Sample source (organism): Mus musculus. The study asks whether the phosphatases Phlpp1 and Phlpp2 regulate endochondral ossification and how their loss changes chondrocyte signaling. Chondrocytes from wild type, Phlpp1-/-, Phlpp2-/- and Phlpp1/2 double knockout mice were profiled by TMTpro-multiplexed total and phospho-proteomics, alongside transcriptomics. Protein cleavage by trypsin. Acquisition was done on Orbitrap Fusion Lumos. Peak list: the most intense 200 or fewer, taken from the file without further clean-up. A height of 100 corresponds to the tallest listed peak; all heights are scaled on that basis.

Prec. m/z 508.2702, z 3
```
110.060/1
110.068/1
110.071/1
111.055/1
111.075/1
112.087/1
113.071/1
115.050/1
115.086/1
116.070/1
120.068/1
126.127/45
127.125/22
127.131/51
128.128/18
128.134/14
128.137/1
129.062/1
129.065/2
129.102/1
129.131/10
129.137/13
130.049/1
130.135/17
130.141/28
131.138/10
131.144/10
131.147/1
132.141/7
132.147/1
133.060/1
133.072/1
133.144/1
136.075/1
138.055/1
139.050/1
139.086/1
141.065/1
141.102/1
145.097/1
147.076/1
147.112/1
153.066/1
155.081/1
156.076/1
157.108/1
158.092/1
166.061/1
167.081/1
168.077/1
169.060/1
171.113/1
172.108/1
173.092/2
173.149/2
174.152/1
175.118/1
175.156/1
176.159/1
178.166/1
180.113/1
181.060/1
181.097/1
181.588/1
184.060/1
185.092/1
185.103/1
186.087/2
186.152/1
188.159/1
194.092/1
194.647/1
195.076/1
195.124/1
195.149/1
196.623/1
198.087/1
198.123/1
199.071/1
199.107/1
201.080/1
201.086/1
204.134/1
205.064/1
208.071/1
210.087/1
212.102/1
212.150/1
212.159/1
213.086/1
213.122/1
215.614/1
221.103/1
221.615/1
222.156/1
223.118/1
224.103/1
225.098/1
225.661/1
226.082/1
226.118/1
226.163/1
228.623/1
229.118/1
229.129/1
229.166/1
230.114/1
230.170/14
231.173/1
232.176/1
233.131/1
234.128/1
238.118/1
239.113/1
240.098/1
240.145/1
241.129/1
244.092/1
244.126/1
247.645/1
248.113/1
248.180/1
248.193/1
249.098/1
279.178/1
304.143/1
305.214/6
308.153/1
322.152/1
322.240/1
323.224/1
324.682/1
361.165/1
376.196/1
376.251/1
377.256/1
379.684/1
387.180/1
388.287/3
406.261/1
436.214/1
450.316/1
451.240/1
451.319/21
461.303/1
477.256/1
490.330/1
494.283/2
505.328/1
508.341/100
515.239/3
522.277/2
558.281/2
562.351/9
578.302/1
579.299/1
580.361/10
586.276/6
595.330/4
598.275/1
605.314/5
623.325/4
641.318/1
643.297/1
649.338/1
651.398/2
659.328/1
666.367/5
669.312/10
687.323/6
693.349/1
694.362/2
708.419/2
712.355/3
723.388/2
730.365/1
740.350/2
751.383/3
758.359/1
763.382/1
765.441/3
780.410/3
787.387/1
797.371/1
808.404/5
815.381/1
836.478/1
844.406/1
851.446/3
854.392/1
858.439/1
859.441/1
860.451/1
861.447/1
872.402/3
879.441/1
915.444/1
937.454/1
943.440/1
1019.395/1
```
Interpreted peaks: 451.319 (y1), 226.163 (y1 2+), 580.361 (y2), 651.398 (y3), 708.419 (y4), 765.441 (y5), 836.478 (y6), 304.143 (b2), 361.165 (b3), 515.239 (b5), 586.276 (b6), 687.323 (b7), 758.359 (b8), 379.684 (b8 2+), 815.381 (b9), 872.402 (b10), 943.440 (b11), 562.351 (y2-H2O), 240.145 (b2-CH4SO), 451.240 (b5-CH4SO), 522.277 (b6-CH4SO), 623.325 (b7-CH4SO), 669.312 (b7-H2O), 694.362 (b8-CH4SO), 740.350 (b8-H2O), 751.383 (b9-CH4SO), 797.371 (b9-H2O), 808.404 (b10-CH4SO), 854.392 (b10-H2O), 879.441 (b11-CH4SO), 558.281 (a6), 659.328 (a7), 730.365 (a8), 787.387 (a9), 844.406 (a10), 915.444 (a11), 115.050 (internal GG), 129.065 (internal GA), 145.097 (internal AT-CO), 155.081 (internal GP), 173.092 (internal AT), 186.087 (internal AGG), 201.086 (internal AE), 205.064 (internal M[+15.9949]G), 212.102 (internal GPG), 226.118 (internal PGA), 230.114 (internal GAT), 112.087 (imm(R-NH3)), 305.214 (intact tag), 126.127 (reporter), 127.125 (reporter), 127.131 (reporter), 128.128 (reporter), 128.134 (reporter), 128.137 (reporter), 129.131 (reporter), 129.137 (reporter), 130.135 (reporter), 130.141 (reporter), 131.138 (reporter), 131.144 (reporter), 131.147 (reporter), 132.141 (reporter), 132.147 (reporter), 133.144 (reporter)
Suggested sequence: RM[+15.9949]GPGATAGGAEK[+304.2071]
Reliability: high, 95%
Formula: C56[13C]7H108N18[15N]2O21S | Precursor mass error: -0.4 ppm | Share of listed intensity explained: 67% | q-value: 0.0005 | Source protein: Ras-related protein Rab-1A (Rab1a, P62821) | Precursor neutral mass: 1521.789 Da | Residues whose order the peaks leave open: R1-M2, P4-G5